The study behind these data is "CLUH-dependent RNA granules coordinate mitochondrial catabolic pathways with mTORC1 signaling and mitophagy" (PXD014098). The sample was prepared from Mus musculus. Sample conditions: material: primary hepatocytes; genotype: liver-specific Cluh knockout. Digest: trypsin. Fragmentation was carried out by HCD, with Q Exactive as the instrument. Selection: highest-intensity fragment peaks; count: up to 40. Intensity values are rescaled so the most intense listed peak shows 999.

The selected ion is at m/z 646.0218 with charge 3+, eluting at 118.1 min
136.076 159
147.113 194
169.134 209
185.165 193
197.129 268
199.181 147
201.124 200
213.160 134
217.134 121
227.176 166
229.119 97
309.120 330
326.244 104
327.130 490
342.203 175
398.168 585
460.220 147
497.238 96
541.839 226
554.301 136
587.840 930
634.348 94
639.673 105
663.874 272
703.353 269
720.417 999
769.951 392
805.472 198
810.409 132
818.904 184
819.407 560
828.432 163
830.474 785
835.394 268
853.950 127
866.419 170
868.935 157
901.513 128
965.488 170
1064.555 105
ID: [Gln->pyro-Glu]-QSQAVIEDARLPLEQKK [fairly confident, 90%]
Theoretical neutral mass: 1935.0425 Da
Precursor mass error: +0.5 ppm
Matched intensity: 38%
Cleavages seen: 6 of 16
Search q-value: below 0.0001
From protein: Ras GTPase-activating-like protein IQGAP2 (Iqgap2, Q3UQ44)
Organism: Mus musculus
Observed mass: 1935.044 Da
Assignments:
y(1)+ 147.113
y(9)++ 541.839
y(11)++ 663.874
y(12)++ 720.417
y(13)++ 769.951
y(14)++ 805.472
b(3)+ 327.130
b(4)+ 398.168
b(5)+ 497.238
b(3)-H2O+ 309.120
VIE internal 342.203